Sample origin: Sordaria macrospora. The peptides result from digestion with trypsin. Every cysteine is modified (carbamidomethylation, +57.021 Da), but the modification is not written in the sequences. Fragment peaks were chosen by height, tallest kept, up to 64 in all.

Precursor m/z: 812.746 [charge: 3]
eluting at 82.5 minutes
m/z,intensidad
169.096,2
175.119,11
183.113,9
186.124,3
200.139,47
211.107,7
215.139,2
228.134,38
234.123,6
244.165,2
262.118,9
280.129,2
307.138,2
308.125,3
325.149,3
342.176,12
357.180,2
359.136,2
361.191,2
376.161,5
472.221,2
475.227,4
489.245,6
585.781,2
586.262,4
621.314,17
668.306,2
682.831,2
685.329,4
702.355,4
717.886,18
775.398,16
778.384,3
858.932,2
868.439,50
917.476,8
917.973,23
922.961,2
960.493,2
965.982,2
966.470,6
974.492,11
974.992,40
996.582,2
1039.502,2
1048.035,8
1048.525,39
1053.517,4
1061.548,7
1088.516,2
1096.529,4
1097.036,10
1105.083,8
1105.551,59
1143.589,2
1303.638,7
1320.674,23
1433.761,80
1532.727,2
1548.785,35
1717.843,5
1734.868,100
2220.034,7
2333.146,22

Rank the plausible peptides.
- NLNFNVWDLGGQTSIRPYWR (confidence 99%)

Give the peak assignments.
175.119: y1, 621.314: y4, 1320.674: y11, 1433.761: y12, 1548.785: y13, 1734.868: y14, 917.476: y15++, 974.492: y16++, 1048.035: y17++, 228.134: b2, 342.176: b3, 489.245: b4, 702.355: b6, 1061.548: y8-NH3, 1717.843: y14-NH3, 858.932: y14-H2O++, 965.982: y16-NH3++, 1096.529: y18-NH3++, 211.107: b2-NH3, 325.149: b3-NH3, 472.221: b4-NH3, 586.262: b5-NH3, 685.329: b6-NH3, 200.139: a2, 234.123: NF-CO internal, 262.118: NF internal, 376.161: NFN internal, 475.227: NFNV internal

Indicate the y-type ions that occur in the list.
y1, y4, y11, y12, y13, y14, y15, y16 and y17.